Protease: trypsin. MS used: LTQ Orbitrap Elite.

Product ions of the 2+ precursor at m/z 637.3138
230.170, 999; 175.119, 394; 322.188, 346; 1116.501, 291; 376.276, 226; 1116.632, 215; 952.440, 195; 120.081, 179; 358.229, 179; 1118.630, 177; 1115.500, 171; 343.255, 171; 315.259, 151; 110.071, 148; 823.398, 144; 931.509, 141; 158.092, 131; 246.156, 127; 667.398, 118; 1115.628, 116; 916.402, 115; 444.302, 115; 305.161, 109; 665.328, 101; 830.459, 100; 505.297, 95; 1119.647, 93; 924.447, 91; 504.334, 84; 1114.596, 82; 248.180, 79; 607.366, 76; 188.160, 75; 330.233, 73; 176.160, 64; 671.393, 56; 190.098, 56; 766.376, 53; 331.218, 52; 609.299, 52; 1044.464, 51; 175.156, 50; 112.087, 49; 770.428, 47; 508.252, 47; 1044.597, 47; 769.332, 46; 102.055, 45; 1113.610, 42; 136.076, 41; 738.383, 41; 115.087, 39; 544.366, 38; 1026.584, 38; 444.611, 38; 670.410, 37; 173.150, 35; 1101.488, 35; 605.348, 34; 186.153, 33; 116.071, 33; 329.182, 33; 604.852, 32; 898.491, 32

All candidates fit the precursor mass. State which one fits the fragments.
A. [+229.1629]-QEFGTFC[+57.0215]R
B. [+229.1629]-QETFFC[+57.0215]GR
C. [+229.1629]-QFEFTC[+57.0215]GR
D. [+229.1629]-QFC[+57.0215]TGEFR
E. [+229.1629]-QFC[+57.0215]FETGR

[+229.1629]-QFC[+57.0215]TGEFR, labeled D. Looking at matched b and y ions, we get 3 for A, 3 for B, 5 for C, 12 for D and 7 for E.

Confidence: 0.99
Marked peaks: intact tag = 230.17 | y1 = 175.12 | y2 = 322.19 | b6 = 952.44 | F immonium = 120.08 | b1 = 358.23 | b5 = 823.40 | y1-NH3 = 158.09 | y7 = 916.40 | y2-NH3 = 305.16 | b3 = 665.33 | b2 = 505.30 | a6 = 924.45 | a1 = 330.23 | b4 = 766.38 | y5 = 609.30 | R-NH3 immonium = 112.09 | y4 = 508.25 | y6 = 769.33 | E immonium = 102.06 | a4 = 738.38